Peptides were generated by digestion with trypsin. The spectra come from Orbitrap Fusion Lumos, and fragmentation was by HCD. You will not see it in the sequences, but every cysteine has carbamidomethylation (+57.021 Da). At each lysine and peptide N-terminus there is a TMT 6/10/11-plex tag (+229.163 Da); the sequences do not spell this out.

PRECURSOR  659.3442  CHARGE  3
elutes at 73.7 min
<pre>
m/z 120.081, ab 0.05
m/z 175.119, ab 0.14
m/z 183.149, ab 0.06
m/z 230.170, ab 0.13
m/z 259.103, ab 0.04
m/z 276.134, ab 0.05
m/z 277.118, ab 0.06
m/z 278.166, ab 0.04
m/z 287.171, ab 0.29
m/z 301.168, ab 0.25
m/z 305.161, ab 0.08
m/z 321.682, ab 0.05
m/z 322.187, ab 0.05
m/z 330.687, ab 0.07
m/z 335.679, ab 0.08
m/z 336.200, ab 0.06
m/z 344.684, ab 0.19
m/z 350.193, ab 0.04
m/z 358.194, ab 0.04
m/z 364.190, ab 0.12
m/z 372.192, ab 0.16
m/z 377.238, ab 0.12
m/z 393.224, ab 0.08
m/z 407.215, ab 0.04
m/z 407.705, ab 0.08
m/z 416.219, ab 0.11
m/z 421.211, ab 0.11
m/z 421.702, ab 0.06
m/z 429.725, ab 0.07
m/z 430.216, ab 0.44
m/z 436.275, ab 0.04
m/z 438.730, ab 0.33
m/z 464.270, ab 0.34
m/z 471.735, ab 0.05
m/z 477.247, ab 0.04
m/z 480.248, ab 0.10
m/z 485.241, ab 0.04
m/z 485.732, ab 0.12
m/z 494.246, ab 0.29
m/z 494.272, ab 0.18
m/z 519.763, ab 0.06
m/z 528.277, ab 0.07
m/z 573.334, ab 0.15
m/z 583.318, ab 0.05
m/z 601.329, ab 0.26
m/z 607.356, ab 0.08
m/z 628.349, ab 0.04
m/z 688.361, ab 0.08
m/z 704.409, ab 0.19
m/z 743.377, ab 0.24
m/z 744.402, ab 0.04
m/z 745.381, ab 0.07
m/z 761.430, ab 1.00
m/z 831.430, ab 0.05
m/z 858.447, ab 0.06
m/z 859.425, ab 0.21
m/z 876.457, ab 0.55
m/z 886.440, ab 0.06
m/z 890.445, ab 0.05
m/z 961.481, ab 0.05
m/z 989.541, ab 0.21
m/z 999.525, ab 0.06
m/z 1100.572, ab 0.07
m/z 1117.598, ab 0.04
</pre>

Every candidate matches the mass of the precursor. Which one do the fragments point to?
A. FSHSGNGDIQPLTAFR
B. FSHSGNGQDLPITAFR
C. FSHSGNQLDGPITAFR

The answer is C.

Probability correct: 0.99
Fragment annotation: y7 761.430, y8 876.457, b6++ 430.216, b2 464.270, y8++ 438.730, b7++ 494.246, b3 601.329, b3++ 301.168, b6 859.425, y9 989.541, b4++ 344.684, y6 704.409, y4 494.272, a3 573.334, y1 175.119, intact tag 230.170, b7-NH3++ 485.732, b1 377.238, b5-H2O++ 364.190, b6-H2O++ 421.211, b4 688.361, y3 393.224, y5 607.356, b4-H2O++ 335.679, y2-NH3 305.161, b5 745.381, y8-H2O++ 429.725, b8 1100.572, b6-NH3++ 421.702, y8-H2O 858.447, immonium F 120.081, a6 831.430, y2 322.187, b3-H2O 583.318, y10 1117.598, y7-NH3 744.402, a2 436.275, b7-H2O++ 485.241, y4-NH3 477.247, internal SGN 259.103